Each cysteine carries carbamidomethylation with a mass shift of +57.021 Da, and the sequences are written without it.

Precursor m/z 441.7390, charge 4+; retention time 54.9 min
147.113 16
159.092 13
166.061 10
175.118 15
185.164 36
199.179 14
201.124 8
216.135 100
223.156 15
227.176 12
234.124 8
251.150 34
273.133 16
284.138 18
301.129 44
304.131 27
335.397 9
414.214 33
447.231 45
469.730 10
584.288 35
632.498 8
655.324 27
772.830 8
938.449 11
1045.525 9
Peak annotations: y1 +R = 175.12, y4 +SAN = 447.23, y5 +H = 584.29, y6 +A = 655.32, y8 +PW = 938.45, y8++ = 469.73, y5-NH3++ = 284.14, a2 = 185.16, internal LYH = 414.21, imm. W = 159.09
Best match: VLYHLLSPWAHSANR
Match confidence: probable
Monoisotopic mass: 1762.9267 Da
Error: +0.1 ppm
Explained intensity: 42%
Cleavages seen: 5 of 14
Protein: TBC1 domain family member 8B (TBC1D8B, F1MSJ6)
Position in protein: 845-859
Measured neutral mass: 1762.927 Da
Residues the ladder does not order: V1-S7, P8-W9, S12-N14

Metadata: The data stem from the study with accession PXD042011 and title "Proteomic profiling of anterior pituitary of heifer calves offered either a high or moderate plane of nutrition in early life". Species sampled: Bos taurus. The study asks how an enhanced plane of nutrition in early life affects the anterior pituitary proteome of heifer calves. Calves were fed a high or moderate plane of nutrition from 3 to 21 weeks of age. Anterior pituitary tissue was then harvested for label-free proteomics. Recorded for this sample: material: anterior pituitary; time: 21 weeks of age. Proteolysis was carried out with trypsin. Mass spectrometer: Q Exactive HF. Fragmentation method: HCD.